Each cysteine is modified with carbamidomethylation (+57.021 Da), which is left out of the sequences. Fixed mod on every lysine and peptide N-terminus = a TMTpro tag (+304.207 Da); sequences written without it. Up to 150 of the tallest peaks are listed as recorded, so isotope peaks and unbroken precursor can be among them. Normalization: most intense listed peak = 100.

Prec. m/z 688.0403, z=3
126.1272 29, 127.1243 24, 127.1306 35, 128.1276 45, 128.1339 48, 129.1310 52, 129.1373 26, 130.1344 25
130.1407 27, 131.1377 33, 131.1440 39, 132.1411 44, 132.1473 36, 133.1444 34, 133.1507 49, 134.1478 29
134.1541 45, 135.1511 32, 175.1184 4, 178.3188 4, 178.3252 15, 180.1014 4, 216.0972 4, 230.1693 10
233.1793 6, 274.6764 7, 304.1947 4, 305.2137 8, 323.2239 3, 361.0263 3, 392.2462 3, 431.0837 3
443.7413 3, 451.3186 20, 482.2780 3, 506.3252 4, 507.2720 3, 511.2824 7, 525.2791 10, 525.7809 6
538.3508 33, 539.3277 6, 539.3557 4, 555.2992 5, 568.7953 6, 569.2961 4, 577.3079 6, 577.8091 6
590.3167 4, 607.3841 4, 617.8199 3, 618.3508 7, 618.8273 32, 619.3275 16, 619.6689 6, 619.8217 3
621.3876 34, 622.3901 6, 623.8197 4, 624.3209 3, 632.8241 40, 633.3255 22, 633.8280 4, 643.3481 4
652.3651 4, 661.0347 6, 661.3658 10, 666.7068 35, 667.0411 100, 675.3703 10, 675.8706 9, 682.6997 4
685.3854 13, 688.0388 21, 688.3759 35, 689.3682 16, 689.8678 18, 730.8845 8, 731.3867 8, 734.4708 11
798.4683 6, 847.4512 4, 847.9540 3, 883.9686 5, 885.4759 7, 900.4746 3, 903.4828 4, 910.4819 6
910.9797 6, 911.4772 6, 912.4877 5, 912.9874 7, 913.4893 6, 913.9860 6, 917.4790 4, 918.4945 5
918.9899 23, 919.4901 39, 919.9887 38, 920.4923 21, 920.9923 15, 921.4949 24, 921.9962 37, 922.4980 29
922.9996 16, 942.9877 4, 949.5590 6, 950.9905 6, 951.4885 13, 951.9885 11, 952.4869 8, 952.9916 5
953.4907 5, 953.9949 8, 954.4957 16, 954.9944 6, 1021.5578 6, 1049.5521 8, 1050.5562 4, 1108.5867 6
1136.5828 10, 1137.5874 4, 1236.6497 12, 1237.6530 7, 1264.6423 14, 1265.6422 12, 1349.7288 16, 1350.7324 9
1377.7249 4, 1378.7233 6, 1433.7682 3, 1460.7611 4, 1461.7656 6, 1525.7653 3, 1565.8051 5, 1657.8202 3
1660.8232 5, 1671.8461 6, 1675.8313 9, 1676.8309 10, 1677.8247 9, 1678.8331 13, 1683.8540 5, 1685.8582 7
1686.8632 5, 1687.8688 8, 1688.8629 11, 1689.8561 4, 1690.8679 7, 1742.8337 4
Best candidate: SRSPSTESQLM[Oxidation]SK, firm, 99%
Mods: oxidation on M11
Formula: C73[13C]14H150N20[15N]4O30S
Calculated monoisotopic mass: 2061.1021 Da
Precursor mass error: -1.5 ppm
Backbone bonds with an ion: 8 of 12
Neutral mass: 2061.099 Da
Order not fixed by the main ion series: S3-E7
Fragment ions: 126.1272: reporter ion, 127.1243: reporter ion, 127.1306: reporter ion, 128.1276: reporter ion, 128.1339: reporter ion, 129.1310: reporter ion, 129.1373: reporter ion, 130.1344: reporter ion, 130.1407: reporter ion, 131.1377: reporter ion, 131.1440: reporter ion, 132.1411: reporter ion, 132.1473: reporter ion, 133.1444: reporter ion, 133.1507: reporter ion, 134.1478: reporter ion, 134.1541: reporter ion, 135.1511: reporter ion, 274.6764: b2^2+, 305.2137: cleaved tag, 392.2462: b1, 451.3186: y1, 525.2791: b7^2+, 525.7809: b7^2+ 13C, 538.3508: y2, 539.3557: y2 13C, 568.7953: b8^2+, 569.2961: b8^2+ 13C, 607.3841: a3, 618.3508: b3-NH3, 621.3876: y3-CH4SO, 622.3901: y3-CH4SO 13C, 623.8197: b9-H2O^2+, 624.3209: b9-H2O^2+ 13C, 632.8241: b9^2+, 633.3255: b9^2+ 13C, 633.8280: b9^2+ 13C2, 666.7068: precursor-CH4SO^3+, 685.3854: y3, 688.0388: precursor^3+, 688.3759: precursor^3+ 13C, 734.4708: y4-CH4SO, 798.4683: y4, 903.4828: b6-NH3, 949.5590: y6-CH4SO, 1021.5578: a7, 1049.5521: b7, 1050.5562: b7 13C, 1108.5867: a8, 1136.5828: b8, 1137.5874: b8 13C, 1236.6497: a9, 1237.6530: a9 13C, 1264.6423: b9, 1265.6422: b9 13C, 1349.7288: a10, 1350.7324: a10 13C, 1377.7249: b10, 1378.7233: b10 13C, 1460.7611: b11-CH4SO, 1461.7656: b11-CH4SO 13C

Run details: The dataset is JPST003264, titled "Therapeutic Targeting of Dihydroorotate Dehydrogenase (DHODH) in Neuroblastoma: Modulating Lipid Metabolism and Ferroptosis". Species: Homo sapiens. The study tests whether the multi-kinase inhibitor Regorafenib acts through DHODH inhibition in neuroblastoma. Proteomes of SK-N-BE(2)C cells treated with Regorafenib or DMSO were compared with DHODH shRNA knockdown and LacZ control cells, three biological replicates each. All samples were multiplexed in one TMTpro 18-plex set and fractionated. Sample details: strain: SK-N-BE(2)C; material: cells; medium: DMEM with 10% fetal bovine serum; mixed conditions: Regorafenib vs DMSO vehicle, DHODH shRNA knockdown vs LacZ control; fraction: fraction 7. The protein sample was treated with trypsin for digestion. Fragmentation by HCD; spectra measured on Orbitrap Fusion Lumos.